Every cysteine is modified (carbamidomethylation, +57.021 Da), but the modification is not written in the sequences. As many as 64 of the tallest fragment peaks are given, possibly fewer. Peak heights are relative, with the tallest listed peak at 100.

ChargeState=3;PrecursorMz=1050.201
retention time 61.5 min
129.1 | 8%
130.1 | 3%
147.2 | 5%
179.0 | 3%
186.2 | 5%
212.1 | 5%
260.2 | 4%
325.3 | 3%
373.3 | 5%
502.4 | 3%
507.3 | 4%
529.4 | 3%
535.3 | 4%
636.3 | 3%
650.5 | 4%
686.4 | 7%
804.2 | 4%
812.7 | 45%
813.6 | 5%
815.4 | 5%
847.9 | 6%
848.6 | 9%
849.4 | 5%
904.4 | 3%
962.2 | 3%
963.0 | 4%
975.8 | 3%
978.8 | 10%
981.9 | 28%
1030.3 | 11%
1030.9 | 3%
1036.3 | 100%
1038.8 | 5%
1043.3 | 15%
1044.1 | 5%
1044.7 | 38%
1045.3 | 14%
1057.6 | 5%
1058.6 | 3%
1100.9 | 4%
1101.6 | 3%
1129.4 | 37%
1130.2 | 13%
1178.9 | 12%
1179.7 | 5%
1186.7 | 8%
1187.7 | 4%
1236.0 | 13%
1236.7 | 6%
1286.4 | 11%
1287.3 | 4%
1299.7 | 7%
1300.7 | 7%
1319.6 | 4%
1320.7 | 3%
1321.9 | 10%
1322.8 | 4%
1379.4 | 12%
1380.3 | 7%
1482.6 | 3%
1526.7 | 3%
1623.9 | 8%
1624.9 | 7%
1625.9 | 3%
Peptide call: YGK[+43.0058]DATNVGDEGGFAPNILENKEALELLK
Match probability: 0.60
Not ruled out: [+43.0058]-YGKDATNVGDEGGFAPNILENKEALELLK, 0.20; none of these, 0.20
Measured neutral mass: 3147.581 Da
Annotated peaks (first sequence):
a10 1036.3
y14(2+) 812.7
y21(2+) 1129.4
b19(2+) 981.9
y19(2+) 1043.3
y23(2+) 1236.0
y26(2+) 1379.4
y22(2+) 1178.9
y24(2+) 1286.4
y18(2+) 978.8
y25(2+) 1321.9
y1-H2O 129.1
y14 1623.9
y10 1186.7
y14 13C 1624.9
y6 686.4
y11 13C 1300.7
y11 1299.7
y15(2+) 847.9
y3 373.3
y1 147.2
y9 1057.6
y7 815.4
y2 260.2
y10 13C 1187.7
y20(2+) 1100.9
y11(2+) 650.5
b4 507.3
y4 502.4
y13 1526.7
y9 13C 1058.6
y9(2+) 529.4

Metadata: The specimen is from Mus musculus. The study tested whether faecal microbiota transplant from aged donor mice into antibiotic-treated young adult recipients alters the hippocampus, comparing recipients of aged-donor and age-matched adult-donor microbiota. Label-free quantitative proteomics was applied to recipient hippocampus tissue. Digestion of the proteins employed trypsin. Acquisition: HCD on Orbitrap Fusion ETD. Low-resolution MS/MS; allow 0.5 m/z on fragment masses.